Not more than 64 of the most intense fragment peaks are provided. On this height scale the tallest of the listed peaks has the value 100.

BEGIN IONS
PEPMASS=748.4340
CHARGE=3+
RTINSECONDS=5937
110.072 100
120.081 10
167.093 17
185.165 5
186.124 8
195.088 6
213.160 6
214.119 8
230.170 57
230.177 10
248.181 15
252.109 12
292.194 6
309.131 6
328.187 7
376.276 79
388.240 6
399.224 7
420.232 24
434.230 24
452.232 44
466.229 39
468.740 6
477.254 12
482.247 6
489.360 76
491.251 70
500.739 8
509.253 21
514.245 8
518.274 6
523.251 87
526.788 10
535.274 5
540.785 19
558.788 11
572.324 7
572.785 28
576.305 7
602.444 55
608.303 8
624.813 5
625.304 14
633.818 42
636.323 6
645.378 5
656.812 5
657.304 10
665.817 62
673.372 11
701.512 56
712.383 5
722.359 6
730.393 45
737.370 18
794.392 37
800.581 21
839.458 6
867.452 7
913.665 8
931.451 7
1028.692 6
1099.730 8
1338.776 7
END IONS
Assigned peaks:
  376.276 y1
  489.360 y2
  602.444 y3
  701.512 y4
  800.581 y5
  913.665 y6
  1028.692 y7
  1099.730 y8
  388.240 b2
  535.274 b3
  636.323 b4
  737.370 b5
  794.392 b6
  931.451 b7
  466.229 b7++
  523.251 b8++
  572.785 b9++
  608.303 b10++
  665.817 b11++
  722.359 b12++
  572.324 b4-CH4SO
  673.372 b5-CH4SO
  730.393 b6-CH4SO
  867.452 b7-CH4SO
  514.245 b8-H2O++
  656.812 b11-H2O++
  657.304 b11-NH3++
  167.093 int GH-CO
  185.165 int LV-CO
  186.124 int NV-CO
  195.088 int GH
  213.160 int LV
  214.119 int NV
  252.109 int HN
  309.131 int GHN
  328.187 int DLV
  399.224 int VADL
  110.072 imm(H)
  230.170 tag ion
Suggested sequence: [+229.1629]-GTM[+15.9949]TTGHNVADLVVILK[+229.1629]
ID confidence: 99%
Mods: a TMT 6/10/11-plex tag on the N-terminus, oxidation on M3 and a TMT 6/10/11-plex tag on K17; Elemental formula: C93[13C]8H173N23[15N]2O29S; Calculated mass: 2242.2761 Da; Precursor mass error: +1.8 ppm; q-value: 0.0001; Protein's organism: Homo sapiens

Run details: The material is from Homo sapiens. Digestion: trypsin. These are HCD spectra acquired on Q Exactive HF.